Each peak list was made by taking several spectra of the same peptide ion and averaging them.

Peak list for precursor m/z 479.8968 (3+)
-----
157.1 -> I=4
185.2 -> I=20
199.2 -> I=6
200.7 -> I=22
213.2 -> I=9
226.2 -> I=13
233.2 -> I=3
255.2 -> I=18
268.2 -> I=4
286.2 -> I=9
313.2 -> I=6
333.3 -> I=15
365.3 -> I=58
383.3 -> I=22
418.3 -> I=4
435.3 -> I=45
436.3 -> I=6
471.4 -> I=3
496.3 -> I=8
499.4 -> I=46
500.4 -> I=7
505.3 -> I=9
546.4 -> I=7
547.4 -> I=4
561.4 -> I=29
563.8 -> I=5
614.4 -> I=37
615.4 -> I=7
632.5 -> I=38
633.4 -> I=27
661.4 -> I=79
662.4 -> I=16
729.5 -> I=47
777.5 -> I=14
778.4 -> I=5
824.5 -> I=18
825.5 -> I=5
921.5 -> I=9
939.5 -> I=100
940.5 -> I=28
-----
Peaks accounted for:
y3^2+ +PQR 200.7
y4 +V 499.4
y5 +D 614.4
y6 +Y 777.5
b3 +DRY 435.3
b5 +PE 661.4
b6 +Y 824.5
b7 +D 939.5
b10^2+ +VPQ 632.5
y1-18 157.1
y2-17 286.2
y3-17 383.3
b2-17 255.2
b3-17 418.3
b7-18 921.5
b3 iso1 436.3
y4 iso1 500.4
y5 iso1 615.4
b5 iso1 662.4
y6 iso1 778.4
b6 iso1 825.5
b7 iso1 940.5
Proposed peptide: DRYPEYDVPQR, 99%
Modified residues: none
Molecular formula: C63H92N18O21
Theoretical neutral mass: 1436.6684 Da
Intensity explained: 67%
Bond coverage: 6 of 10
Order taken from the database: D1-Y3, P4-E5, P9-Q10

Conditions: The sample was obtained from Zea mays. Fragmentation was done with HCD. Fragment tolerance: 0.5 m/z.